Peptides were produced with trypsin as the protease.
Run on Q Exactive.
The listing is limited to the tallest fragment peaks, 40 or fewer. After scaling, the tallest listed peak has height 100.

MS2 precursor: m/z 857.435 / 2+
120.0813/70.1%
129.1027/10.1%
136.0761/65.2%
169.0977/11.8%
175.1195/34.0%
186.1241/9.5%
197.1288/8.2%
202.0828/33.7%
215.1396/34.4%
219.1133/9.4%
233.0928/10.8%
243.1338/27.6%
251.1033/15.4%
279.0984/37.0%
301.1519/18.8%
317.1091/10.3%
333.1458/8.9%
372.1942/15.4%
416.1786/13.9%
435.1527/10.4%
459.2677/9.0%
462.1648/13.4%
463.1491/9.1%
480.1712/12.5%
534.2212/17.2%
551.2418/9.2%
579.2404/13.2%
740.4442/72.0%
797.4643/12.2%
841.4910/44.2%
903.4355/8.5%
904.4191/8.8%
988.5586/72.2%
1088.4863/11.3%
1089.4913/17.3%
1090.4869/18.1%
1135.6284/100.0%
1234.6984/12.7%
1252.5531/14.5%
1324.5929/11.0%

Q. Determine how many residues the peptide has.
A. It has 15 residues.

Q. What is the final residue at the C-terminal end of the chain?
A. That is arginine (R).

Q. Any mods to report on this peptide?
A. The answer is no.

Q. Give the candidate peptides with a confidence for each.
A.
1. YDSNVFFTPAIQGVR: almost certain

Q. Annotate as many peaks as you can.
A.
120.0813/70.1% F immonium
129.1027/10.1% ?
136.0761/65.2% Y immonium
169.0977/11.8% int. PA
175.1195/34.0% y1
186.1241/9.5% ?
197.1288/8.2% ?
202.0828/33.7% int. SN
215.1396/34.4% ?
219.1133/9.4% ?
233.0928/10.8% ?
243.1338/27.6% ?
251.1033/15.4% a2
279.0984/37.0% b2
301.1519/18.8% int. SNV
317.1091/10.3% int. DSN
333.1458/8.9% ?
372.1942/15.4% ?
416.1786/13.9% int. DSNV
435.1527/10.4% ?
459.2677/9.0% y4
462.1648/13.4% b4-H2O
463.1491/9.1% b4-NH3
480.1712/12.5% b4
534.2212/17.2% ?
551.2418/9.2% ?
579.2404/13.2% b5
740.4442/72.0% y7
797.4643/12.2% ?
841.4910/44.2% y8
903.4355/8.5% ?
904.4191/8.8% ?
988.5586/72.2% y9
1088.4863/11.3% ?
1089.4913/17.3% ?
1090.4869/18.1% ?
1135.6284/100.0% y10
1234.6984/12.7% y11
1252.5531/14.5% ?
1324.5929/11.0% ?

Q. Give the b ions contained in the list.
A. b2, b4 and b5.

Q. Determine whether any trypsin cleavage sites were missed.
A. No.